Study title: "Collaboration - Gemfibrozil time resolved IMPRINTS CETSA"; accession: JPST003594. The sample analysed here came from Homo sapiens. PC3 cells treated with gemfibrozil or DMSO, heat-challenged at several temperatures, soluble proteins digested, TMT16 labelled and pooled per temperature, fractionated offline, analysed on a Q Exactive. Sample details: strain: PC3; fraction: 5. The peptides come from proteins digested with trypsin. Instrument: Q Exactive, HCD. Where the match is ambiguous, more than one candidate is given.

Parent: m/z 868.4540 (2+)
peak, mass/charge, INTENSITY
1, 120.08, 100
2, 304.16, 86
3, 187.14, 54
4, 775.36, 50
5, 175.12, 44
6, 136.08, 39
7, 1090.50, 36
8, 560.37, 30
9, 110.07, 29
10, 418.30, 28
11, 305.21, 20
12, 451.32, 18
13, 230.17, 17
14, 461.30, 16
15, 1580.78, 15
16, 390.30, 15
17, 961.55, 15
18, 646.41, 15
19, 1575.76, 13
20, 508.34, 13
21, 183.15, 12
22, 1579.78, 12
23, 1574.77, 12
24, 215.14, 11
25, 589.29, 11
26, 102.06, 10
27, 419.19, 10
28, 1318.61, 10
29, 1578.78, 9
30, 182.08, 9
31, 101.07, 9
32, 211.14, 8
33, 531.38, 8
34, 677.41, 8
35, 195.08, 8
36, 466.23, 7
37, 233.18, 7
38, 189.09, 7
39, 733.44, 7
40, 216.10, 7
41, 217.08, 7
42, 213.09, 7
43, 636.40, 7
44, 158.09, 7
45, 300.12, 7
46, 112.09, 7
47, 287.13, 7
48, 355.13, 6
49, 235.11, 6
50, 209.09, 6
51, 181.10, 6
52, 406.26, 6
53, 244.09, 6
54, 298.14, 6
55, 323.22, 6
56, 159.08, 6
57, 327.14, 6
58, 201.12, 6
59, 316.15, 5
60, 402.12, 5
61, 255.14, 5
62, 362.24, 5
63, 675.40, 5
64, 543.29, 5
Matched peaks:
ion	m/z
y1	175.12
y2	304.16
y3	419.19
y6	775.36
y9	1090.50
y11	1318.61
b1	418.30
b2	531.38
b3	646.41
b4	733.44
b6	961.55
y1-NH3	158.09
y2-NH3	287.13
a1	390.30
int. LDS-H2O	298.14
int. LDS	316.15
Imm-E	102.06
Imm-R-NH3	112.09
intact tag	305.21
Candidate sequences:
1. (+304.21)-ILDSLDLNEDER | 99%
Modifications: a TMTpro tag on the N-terminus; Calculated monoisotopic mass: 1734.8960 Da; Error: -1.5 ppm; Intensity explained: 39%; Backbone bonds with an ion: 8 of 11; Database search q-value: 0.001; Protein's organism: Homo sapiens; Cleavage: one end was not made by the enzyme; Order not fixed by the main ion series: L5-D6, L7-E9